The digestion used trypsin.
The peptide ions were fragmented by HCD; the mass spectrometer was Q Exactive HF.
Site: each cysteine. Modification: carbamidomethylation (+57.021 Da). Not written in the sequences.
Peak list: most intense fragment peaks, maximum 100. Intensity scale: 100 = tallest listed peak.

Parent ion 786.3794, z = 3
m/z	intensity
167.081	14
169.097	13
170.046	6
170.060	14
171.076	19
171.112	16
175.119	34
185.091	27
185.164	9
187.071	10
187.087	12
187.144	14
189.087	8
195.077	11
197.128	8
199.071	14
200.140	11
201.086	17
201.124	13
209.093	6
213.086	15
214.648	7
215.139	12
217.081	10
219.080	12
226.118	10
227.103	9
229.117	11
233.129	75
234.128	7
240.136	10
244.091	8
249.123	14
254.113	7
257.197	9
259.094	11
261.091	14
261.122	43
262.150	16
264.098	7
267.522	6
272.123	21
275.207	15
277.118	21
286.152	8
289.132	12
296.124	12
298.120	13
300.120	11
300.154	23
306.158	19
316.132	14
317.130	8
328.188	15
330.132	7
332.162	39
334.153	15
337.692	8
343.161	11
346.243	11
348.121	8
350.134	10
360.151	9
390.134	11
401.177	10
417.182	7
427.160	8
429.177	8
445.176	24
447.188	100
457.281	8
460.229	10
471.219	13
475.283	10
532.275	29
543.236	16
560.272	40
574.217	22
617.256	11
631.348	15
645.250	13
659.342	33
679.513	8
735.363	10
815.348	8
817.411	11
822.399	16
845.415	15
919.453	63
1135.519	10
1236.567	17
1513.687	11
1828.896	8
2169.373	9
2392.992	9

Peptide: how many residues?
20 residues in total.

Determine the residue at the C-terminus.
K (lysine).

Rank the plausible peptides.
PYADLVWFETSEPSMEEAKK
Conf.: secure

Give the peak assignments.
233.13 → a2
257.20 → y2-H2O
261.12 → b2
275.21 → y2
298.12 → internal PSM-H2O
300.15 → internal ADL
316.13 → internal PSM
328.19 → internal DLV
332.16 → b3
346.24 → y3
348.12 → internal SME
350.13 → internal YAD
390.13 → internal MEE
429.18 → b4-H2O
445.18 → internal EPSM
447.19 → b4
457.28 → y4-H2O
460.23 → y8++
475.28 → y4
532.28 → a5
560.27 → b5
574.22 → internal PSMEE
645.25 → internal PSMEEA
659.34 → b6
735.36 → y6
822.40 → y7
845.42 → b7
919.45 → y8
1135.52 → y10
1236.57 → y11

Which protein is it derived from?
isocitrate lyase (CHLRE_06g282800v5, A8J244), residues 264 to 283; the same sequence is also encoded elsewhere (other genes: 1).